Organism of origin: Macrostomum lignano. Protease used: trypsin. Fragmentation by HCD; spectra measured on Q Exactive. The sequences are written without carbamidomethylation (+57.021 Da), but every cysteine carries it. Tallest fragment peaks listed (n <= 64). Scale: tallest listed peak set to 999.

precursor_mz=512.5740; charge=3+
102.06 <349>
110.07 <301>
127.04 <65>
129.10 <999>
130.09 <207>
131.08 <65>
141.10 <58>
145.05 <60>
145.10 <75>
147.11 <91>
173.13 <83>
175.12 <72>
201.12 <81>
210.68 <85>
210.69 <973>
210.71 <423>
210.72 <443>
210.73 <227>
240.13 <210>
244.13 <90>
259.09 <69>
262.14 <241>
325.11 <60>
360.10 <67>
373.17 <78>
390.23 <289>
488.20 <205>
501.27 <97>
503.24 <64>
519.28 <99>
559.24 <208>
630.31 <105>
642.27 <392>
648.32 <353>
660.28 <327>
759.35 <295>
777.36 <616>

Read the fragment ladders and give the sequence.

The precursor is at m/z 512.5740, its charge is 3+, and its neutral mass is 1534.700 Da.

Here is the y series, read from the C-terminus and starting from water plus a proton (19.018):
y1 147.11: +128.09 = K
y2 262.14: +115.03 = D
y3 390.23: +128.09 = K
y4 519.28: +129.05 = E
y5 648.32: +129.04 = E
y6 777.36: +129.04 = E
From the last y ion up to MH+: 758.35 = an unresolved gap

b-ion series, N-terminus onward, starting at 1.007 (a proton):
b2 244.13: +243.12 = a gap that fits D + K, or R + S (order open)
b3 373.17: +129.04 = E
b4 488.20: +115.03 = D
b5 559.24: +71.04 = A
b6 660.28: +101.04 = T
b7 759.35: +99.07 = V

From these steps alone: [gap 243.12]EDATVEEEKDK.

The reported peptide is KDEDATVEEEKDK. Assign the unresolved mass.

243.12 Da is KD, whose residues add up to 243.122.
Total: 1534.700 Da calculated, 1534.700 Da from the precursor.

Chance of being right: 99%
Fragment matches: y1-18 at 129.10 | y6 at 777.36 | b6-18 at 642.27 | y5 at 648.32 | imm E at 102.06 | b6 at 660.28 | b7 at 759.35 | y3 at 390.23 | y2 at 262.14 | b5 at 559.24 | y1-17 at 130.09 | b4 at 488.20 | y5-18 at 630.31 | y4 at 519.28 | y4-18 at 501.27 | y1 at 147.11 | b2 at 244.13 | int. TV-28 at 173.13 | int. TV at 201.12 | b3 at 373.17 | int. EE at 259.09 | int. DED at 360.10